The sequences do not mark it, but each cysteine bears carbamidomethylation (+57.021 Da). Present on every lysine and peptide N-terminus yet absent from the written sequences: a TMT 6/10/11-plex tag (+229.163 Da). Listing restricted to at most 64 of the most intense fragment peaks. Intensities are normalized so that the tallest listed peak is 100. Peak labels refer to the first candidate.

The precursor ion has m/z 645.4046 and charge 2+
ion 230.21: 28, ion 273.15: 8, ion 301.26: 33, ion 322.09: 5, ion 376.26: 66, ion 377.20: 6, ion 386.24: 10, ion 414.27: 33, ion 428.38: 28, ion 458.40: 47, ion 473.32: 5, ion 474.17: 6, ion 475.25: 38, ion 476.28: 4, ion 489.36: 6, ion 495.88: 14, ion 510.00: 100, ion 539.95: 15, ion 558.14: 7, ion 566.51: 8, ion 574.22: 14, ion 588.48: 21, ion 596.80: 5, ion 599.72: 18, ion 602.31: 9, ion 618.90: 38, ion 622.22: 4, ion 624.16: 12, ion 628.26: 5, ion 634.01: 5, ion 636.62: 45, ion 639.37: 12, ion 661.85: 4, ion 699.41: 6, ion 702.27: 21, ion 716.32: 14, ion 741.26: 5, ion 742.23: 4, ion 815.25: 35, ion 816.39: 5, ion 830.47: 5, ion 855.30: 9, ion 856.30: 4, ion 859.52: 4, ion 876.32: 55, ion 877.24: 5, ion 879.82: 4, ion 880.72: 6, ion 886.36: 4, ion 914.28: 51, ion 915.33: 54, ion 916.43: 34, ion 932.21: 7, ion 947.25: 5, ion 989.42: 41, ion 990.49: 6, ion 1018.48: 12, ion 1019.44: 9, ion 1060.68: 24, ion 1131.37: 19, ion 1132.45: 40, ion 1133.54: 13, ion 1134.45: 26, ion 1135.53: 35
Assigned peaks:
ion	m/z
a1	273.15
b1	301.26
y1	376.26
y1 M+1	377.20
a2	386.24
b2	414.27
y2	475.25
y2 M+1	476.28
b3	574.22
y3	588.48
precursor-H2O++	636.62
y4-NH3	699.41
b4	702.27
y4	716.32
b5	815.25
b5 M+1	816.39
y5-NH3	859.52
y5	876.32
y5 M+1	877.24
a6	886.36
b6	914.28
y6	989.42
y6 M+1	990.49
Proposed peptide: AICQLVK, probability 99%
Calculated monoisotopic mass: 1288.7943 Da
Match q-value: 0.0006
Protein: WD repeat-containing protein 37 (Wdr37, Q8CBE3)
Protein positions: 144-150
Species: Mus musculus
Precursor neutral mass: 1288.795 Da
Order taken from the database: none

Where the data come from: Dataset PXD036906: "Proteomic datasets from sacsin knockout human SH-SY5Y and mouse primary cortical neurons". The sample was sourced from Mus musculus. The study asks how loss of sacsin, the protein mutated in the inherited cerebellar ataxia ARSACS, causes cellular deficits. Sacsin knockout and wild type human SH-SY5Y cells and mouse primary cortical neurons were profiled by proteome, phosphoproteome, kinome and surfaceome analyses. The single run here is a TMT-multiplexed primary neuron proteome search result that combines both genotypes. Proteolytic enzyme: trypsin. Fragment ions were generated by CID. Expect fragment mass errors of up to 0.5 m/z.